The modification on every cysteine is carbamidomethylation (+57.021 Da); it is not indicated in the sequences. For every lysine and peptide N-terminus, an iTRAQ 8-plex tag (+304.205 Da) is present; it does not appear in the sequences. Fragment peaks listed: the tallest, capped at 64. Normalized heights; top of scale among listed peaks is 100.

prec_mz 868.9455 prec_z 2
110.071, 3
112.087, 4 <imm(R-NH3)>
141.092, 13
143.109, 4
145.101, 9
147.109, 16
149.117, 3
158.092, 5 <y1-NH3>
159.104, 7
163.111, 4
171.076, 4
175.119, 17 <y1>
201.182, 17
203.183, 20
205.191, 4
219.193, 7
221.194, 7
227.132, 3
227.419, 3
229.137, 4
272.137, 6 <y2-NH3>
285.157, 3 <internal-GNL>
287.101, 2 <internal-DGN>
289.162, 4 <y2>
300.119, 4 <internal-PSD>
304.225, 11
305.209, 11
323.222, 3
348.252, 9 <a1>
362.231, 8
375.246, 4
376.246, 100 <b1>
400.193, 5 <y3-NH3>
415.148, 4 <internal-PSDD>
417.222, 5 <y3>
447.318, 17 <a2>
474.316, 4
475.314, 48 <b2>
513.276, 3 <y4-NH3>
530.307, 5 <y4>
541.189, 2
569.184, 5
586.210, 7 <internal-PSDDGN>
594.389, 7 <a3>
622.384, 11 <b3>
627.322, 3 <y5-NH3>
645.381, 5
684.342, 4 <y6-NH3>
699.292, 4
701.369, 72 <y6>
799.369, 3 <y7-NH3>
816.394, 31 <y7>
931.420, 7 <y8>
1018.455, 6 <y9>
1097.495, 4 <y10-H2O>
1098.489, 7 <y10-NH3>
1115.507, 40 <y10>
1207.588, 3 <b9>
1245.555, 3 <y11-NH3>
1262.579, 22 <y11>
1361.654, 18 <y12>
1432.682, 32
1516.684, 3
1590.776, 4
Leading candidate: AVFPSDDGNLQNR 99%
Modifications: only the fixed ones | Chemical formula: C67[13C]7H117N22[15N]O25 | Precursor error: -1.8 ppm | Intensity explained: 69% | Bonds covered: 11 of 12 | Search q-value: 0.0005 | From protein: Heme-binding protein 1 (HEBP1, A0A452DLZ9) | Location: 85-97 | Observed mass: 1735.876 Da | Termini: one end was not made by the enzyme | Residues whose order the peaks leave open: G8-N9

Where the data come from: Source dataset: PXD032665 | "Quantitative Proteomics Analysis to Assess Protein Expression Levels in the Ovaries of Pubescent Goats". Taxon: Capra hircus. The protease here was trypsin. These spectra were measured on Q Exactive HF.